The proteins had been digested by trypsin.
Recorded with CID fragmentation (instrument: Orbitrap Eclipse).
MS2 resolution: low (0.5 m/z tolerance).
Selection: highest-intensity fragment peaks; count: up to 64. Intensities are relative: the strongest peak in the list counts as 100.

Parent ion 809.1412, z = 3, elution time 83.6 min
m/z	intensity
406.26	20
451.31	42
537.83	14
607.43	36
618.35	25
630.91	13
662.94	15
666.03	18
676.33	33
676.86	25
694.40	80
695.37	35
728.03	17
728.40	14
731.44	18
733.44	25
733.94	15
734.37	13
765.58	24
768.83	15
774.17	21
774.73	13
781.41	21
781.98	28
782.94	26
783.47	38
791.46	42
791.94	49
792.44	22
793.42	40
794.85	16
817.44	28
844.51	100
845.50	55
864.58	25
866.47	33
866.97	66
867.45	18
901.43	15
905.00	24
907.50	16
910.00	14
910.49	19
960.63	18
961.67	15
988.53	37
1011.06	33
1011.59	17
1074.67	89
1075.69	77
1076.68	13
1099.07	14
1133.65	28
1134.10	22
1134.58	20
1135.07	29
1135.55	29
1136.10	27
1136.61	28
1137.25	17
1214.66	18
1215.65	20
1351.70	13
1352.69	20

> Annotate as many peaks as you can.
ion	m/z
y1 +K(+304.21)	451.31
y3 +GV	607.43
y4 +S	694.40
y5 +V	793.42
y6 +A	864.58
y8 +PL	1074.67
y8²⁺	537.83
y12²⁺	791.94
y14²⁺ +LI	905.00
y16²⁺ +PD	1011.06
b1 +(+304.21)-T	406.26
b3 +PD	618.35
b4 +L	731.44
b5 +I	844.51
b8 +PLC(+57.02)	1214.66
b9 +H	1351.70
b9²⁺	676.33
b11²⁺ +PL	781.41
b12²⁺ +A	817.44
b13²⁺ +V	866.97
b14²⁺ +S	910.49
b16²⁺ +GV	988.53
y7-NH3	960.63
y4 M+1	695.37
b5 M+1	845.50
y8 M+1	1075.69

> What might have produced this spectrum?
(+304.21)-TPDLIPLC(+57.02)HPLAVSGVK(+304.21) [0.99]

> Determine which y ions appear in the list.
y1, y3, y4, y5, y6, y8, y12, y14 and y16.

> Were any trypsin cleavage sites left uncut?
Count: 0.